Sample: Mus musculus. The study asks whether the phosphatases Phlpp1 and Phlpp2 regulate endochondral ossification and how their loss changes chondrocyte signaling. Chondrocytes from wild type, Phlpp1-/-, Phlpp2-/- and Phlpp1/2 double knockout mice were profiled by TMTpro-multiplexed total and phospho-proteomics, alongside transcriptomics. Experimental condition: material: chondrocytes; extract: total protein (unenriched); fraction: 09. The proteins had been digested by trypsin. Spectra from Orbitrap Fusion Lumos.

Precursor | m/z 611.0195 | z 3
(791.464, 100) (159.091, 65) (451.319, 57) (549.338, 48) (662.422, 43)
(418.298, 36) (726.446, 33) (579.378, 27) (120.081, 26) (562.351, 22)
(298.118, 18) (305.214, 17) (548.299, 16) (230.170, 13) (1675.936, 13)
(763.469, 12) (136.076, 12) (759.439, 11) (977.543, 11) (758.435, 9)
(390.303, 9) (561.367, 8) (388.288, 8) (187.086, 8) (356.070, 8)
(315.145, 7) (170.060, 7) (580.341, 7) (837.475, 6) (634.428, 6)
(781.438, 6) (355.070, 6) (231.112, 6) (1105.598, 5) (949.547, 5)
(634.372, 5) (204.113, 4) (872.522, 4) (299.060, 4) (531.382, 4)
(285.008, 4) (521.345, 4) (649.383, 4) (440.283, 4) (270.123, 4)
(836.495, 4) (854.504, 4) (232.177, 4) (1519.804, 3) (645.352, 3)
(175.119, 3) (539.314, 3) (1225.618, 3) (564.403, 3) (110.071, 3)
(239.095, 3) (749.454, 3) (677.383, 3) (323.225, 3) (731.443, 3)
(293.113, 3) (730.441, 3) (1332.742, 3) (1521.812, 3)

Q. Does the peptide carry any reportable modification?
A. Yes, the peptide has a TMTpro tag on the N-terminus and a TMTpro tag on K9.

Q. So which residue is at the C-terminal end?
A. The residue is lysine (K).

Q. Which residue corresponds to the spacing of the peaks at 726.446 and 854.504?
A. The gap equals 128.058 and corresponds to glutamine (Q), which has a residue mass of 128.059.

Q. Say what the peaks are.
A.
m/z 120.08: imm. F
m/z 159.09: imm. W
m/z 305.21: tag ion
m/z 315.15: int WQ
m/z 390.30: a1
m/z 418.30: b1
m/z 451.32: y1
m/z 521.35: a2
m/z 549.34: b2
m/z 561.37: y2-18
m/z 562.35: y2-17
m/z 579.38: y2
m/z 634.43: a3
m/z 662.42: b3
m/z 726.45: y3
m/z 763.47: a4
m/z 791.46: b4
m/z 836.50: y4-18
m/z 837.48: y4-17
m/z 854.50: y4
m/z 949.55: a5
m/z 977.54: b5
m/z 1105.60: b6

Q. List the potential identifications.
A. (+304.21)-LMLEWQFQK(+304.21), probability 99%

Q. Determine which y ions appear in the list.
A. y1, y2, y3 and y4.

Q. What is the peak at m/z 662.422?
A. That's b3 at m/z 662.422, in other words the first 3 residues (LML), charge 1+.

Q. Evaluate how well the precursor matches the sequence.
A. The calculated m/z comes out at 611.0192, for an error of +0.4 ppm.

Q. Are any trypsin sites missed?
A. The peptide contains none.